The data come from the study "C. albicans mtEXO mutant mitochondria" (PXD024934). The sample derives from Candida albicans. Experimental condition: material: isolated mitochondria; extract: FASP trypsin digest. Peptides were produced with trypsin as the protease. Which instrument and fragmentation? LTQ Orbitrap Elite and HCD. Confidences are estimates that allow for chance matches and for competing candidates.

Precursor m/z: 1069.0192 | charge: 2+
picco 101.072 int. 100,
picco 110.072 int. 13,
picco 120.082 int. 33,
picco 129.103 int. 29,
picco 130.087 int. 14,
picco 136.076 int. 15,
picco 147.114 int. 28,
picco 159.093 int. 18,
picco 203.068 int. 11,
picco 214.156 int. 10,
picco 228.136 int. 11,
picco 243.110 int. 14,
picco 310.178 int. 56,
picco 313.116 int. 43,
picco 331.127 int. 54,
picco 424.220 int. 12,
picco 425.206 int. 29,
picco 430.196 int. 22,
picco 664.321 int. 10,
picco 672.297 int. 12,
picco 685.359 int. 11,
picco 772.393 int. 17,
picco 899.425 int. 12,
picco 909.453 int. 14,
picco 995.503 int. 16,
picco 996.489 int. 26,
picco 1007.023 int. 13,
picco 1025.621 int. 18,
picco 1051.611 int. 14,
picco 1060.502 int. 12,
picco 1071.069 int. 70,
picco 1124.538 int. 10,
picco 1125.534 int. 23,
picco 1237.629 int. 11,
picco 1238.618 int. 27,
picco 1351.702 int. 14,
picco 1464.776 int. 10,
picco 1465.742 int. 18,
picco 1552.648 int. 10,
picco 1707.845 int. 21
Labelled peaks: 101.072 Imm-Q | 310.178 y2 | 331.127 b3 | 313.116 b3-H2O | 120.082 Imm-F | 425.206 y3 | 129.103 y1-H2O | 147.114 y1 | 1238.618 y10 | 996.489 y8 | 1125.534 y9 | 430.196 b4 | 1707.845 y14 | 1465.742 y12 | 772.393 y6 | 136.076 Imm-Y | 909.453 y7 | 243.110 NQ internal | 130.087 y1-NH3 | 1351.702 y11 | 110.072 Imm-H | 1060.502 parent-NH3^2+ | 672.297 b6 | 899.425 b8 | 228.136 QV internal | 685.359 y5 | 203.068 b2 | 1124.538 b10-NH3
Peptide: DSQVNQNLLESHSFIN(+0.98)YK (prob. 98%)
Modified residues: deamidation on N16 | Molecular formula: C93H141N25O33 | Monoisotopic mass: 2136.0124 Da | From protein: Aconitate hydratase, mitochondrial (ACO1, P82611) | Observed mass: 2136.024 Da | Order not shown by the fragments: D1-S2, N5-Q6, F14-I15